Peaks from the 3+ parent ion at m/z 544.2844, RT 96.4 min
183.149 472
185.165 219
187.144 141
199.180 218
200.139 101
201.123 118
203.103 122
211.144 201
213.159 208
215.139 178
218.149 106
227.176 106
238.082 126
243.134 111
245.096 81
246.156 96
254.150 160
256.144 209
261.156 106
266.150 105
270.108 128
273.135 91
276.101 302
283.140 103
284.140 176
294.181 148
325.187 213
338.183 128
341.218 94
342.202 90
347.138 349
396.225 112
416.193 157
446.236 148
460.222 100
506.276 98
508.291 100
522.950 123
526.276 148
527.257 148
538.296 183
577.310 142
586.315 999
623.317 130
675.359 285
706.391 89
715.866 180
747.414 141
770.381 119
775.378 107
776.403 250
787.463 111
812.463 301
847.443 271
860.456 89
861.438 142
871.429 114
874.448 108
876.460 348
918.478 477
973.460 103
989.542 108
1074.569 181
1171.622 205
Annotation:
m/z 254.150: int(PGV)
m/z 276.101: b2
m/z 283.140: b3-64
m/z 325.187: int(PGVA)
m/z 338.183: y5^2+
m/z 347.138: b3
m/z 396.225: b4-64
m/z 460.222: b4
m/z 522.950: precursor-64^3+
m/z 538.296: y4
m/z 577.310: y11-18^2+
m/z 586.315: y11^2+
m/z 675.359: y5
m/z 776.403: y6
m/z 847.443: y7
m/z 918.478: y8
m/z 1074.569: y10
m/z 1171.622: y11
Plausible peptides:
1) M[Oxidation]QAIPGVAATHYISR: 99%
Modified residues: oxidation on M1 | Chemical formula: C71H115N21O21S | Calculated mass: 1629.8297 Da | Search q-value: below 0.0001 | Protein: Cell division protein FtsX (CT0315, Q8KFL1) | Residues: 72-86 | Taxon: Chlorobaculum tepidum | Precursor neutral mass: 1629.831 Da

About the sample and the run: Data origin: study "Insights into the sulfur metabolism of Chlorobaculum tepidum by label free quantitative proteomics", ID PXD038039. The biological material was derived from Chlorobaculum tepidum TLS. Label-free proteomics of the green sulfur bacterium Chlorobaculum tepidum at different metabolic states: sulfur production (10 h), start (20 h) and end (40 h) of sulfur consumption after incubation. Whole cell lysates and purified extracellular sulfur globules were analysed. Sample conditions: material: whole cell lysate; time: 40 hours post incubation. Protein cleavage by trypsin. Precursor fragmentation: HCD.